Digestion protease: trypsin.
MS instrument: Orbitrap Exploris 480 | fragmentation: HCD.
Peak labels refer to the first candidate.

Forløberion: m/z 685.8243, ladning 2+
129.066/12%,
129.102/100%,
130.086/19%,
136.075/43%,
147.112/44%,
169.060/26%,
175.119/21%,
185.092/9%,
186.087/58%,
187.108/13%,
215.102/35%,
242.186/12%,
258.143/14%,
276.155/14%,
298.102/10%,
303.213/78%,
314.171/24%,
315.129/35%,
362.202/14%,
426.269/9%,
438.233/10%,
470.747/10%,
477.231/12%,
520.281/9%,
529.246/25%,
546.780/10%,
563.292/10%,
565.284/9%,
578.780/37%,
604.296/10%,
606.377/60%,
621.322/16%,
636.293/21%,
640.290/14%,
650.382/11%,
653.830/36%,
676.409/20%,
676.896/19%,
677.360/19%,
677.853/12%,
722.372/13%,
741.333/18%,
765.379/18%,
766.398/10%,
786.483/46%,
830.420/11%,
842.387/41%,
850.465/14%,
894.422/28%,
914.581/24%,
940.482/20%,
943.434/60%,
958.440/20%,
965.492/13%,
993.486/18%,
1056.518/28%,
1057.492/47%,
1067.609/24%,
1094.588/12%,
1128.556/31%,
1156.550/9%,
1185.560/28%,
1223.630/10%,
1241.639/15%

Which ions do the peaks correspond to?
mz,ion
147.112,y1
362.202,y4
477.231,y5
640.290,y6
741.333,y7
842.387,y8
943.434,y9
1056.518,y10
1185.560,y11
186.087,b2
315.129,b3
894.422,b8
129.102,y1-H2O
130.086,y1-NH3
187.108,y2-NH3
169.060,b2-NH3
298.102,b3-NH3
136.075,Y immonium

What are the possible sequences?
GQELTTTYDTGGK (0.99)
Likely also present: KLYDKGEFIEK, charge 2, m/z 685.37; its peaks: b2 242.186, y2 276.155, y6 722.372, y7 850.465, y8 965.492, b9 1094.588, y9 1128.556, b10 1223.630, y10 1241.639